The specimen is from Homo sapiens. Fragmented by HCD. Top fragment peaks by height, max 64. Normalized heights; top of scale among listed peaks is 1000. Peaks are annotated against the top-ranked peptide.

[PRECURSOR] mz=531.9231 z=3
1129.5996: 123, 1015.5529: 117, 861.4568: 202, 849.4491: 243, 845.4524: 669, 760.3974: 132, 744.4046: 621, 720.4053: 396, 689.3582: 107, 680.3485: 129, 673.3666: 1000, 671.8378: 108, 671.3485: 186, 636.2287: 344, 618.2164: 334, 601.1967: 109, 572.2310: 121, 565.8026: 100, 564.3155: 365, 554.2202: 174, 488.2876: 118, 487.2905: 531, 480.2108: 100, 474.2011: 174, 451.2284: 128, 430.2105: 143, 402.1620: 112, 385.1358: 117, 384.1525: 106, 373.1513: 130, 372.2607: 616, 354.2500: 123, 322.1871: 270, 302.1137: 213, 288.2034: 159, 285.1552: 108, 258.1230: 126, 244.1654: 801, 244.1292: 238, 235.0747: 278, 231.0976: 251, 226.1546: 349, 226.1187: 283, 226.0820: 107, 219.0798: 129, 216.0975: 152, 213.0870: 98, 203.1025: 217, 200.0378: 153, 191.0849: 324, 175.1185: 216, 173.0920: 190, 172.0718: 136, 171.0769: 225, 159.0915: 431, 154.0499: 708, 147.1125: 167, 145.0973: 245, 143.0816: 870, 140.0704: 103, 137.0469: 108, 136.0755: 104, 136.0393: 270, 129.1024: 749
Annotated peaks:
- y_5, 673.3666
- y_2, 244.1654
- y_1-H2O, 129.1024
- y_7, 845.4524
- y_6, 744.4046
- y_3, 372.2607
- y_4, 487.2905
- immonium W, 159.0915
- y_2-H2O, 226.1546
- b_6, 636.2287
- b_6-H2O, 618.2164
- b_2, 235.0747
- b_2-CH4SO, 171.0769
- y_12-H2O++, 671.3485
- int(TAWD), 474.2011
- y_1, 147.1125
- int(WDK), 430.2105
- int(AWD), 373.1513
- y_12++, 680.3485
- y_10, 1129.5996
- y_3-H2O, 354.2500
- b_6-CH4SO, 572.2310
- y_9, 1015.5529
- int(TENG), 402.1620
- y_12-NH3++, 671.8378
- int(NGL), 285.1552
Interpretation: SM[Oxidation]TENGLTAWDKPK
How sure: confident
Modified residues: oxidation on M2
Calculated monoisotopic mass: 1592.7505 Da
Precursor error: -1.9 ppm
Protein: Thyroid hormone receptor beta (THRB, P10828)
Location: 5-18
Organism: Homo sapiens
Order taken from the database: S1-M2, T3-E4